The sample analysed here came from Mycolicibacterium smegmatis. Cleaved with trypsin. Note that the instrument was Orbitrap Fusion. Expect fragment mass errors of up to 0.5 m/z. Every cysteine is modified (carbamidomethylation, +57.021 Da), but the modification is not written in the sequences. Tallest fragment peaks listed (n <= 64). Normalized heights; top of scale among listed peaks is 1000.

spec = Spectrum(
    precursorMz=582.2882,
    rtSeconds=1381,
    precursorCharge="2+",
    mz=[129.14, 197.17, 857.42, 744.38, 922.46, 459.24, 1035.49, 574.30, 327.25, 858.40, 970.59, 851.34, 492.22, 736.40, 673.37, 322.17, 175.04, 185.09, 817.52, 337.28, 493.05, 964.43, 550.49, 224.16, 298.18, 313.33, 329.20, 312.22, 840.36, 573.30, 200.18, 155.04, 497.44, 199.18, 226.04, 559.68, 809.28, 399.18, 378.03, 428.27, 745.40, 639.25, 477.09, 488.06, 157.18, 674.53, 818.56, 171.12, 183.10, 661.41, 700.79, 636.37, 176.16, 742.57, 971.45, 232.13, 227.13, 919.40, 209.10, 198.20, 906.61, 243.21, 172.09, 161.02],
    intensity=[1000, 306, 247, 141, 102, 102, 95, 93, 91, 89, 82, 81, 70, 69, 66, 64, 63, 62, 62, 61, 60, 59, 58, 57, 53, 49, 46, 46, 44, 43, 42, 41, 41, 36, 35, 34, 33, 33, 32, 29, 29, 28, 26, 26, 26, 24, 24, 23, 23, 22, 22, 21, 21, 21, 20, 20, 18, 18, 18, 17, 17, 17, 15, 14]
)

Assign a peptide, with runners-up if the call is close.
- KAIDDEYPGR (confidence 99%)

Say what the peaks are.
157.18: y1-H2O, 175.04: y1, 183.10: b2-NH3, 200.18: b2, 232.13: y2, 312.22: y3-NH3, 313.33: b3, 329.20: y3, 428.27: b4, 492.22: y4, 573.30: precursor-H2O++, 736.40: y6, 851.34: y7, 964.43: y8, 1035.49: y9